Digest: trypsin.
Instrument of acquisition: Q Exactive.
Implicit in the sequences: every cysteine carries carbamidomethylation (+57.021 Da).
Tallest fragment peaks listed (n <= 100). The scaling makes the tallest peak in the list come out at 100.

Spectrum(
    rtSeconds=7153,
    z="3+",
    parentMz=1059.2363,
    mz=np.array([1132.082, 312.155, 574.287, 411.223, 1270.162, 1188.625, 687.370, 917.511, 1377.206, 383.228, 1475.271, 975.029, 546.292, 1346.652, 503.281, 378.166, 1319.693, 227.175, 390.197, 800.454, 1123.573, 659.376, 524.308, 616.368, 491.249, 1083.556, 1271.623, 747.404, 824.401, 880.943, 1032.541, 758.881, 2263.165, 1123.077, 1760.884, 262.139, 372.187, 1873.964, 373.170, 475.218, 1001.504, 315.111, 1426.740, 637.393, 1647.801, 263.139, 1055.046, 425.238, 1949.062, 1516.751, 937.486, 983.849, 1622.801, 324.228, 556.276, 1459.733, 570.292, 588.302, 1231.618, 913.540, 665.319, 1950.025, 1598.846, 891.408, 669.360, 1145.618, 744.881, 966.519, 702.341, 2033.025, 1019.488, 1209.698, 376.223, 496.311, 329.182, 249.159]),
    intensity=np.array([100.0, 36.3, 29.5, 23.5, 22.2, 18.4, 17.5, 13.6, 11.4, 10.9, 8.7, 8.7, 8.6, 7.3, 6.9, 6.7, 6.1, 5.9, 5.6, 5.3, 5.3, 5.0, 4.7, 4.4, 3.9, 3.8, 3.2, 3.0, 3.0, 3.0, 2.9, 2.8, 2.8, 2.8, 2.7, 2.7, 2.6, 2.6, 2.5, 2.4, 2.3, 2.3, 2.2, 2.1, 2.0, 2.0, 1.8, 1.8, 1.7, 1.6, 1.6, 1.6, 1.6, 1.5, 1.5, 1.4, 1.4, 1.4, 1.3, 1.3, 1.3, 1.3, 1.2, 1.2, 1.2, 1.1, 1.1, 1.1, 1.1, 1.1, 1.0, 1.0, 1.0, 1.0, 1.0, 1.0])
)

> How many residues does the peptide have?
28 residues in total.

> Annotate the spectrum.
227.175,b2
262.139,y2
263.139,int(VY)
312.155,int(PVD)
315.111,int(PGC)
324.228,b3
372.187,y3-H2O
373.170,y3-NH3
376.223,int(VYI)
378.166,int(DVY)
390.197,y3
411.223,int(PVDV)
425.238,int(IPVD)
491.249,int(DVYI)
503.281,y4
574.287,int(PVDVY)
616.368,y5
637.393,b6
665.319,int(PGCPPR)
687.370,int(PVDVYI)
747.404,y6
800.454,b7
913.540,b8
917.511,y8
975.029,y17²⁺
983.849,y26³⁺
1032.541,y9
1055.046,y18²⁺
1083.556,y19²⁺
1123.077,y20-H2O²⁺
1123.573,y20-NH3²⁺
1132.082,y20²⁺
1145.618,y10
1188.625,y21²⁺
1270.162,y22²⁺
1319.693,y23²⁺
1377.206,y24²⁺
1426.740,y25²⁺
1475.271,y26²⁺
1598.846,y14
1949.062,y17
2263.165,y20

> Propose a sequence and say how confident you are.
IIPVDVYIPGCPPRPEQVLDGLMLLQDK
Estimated confidence: 0.99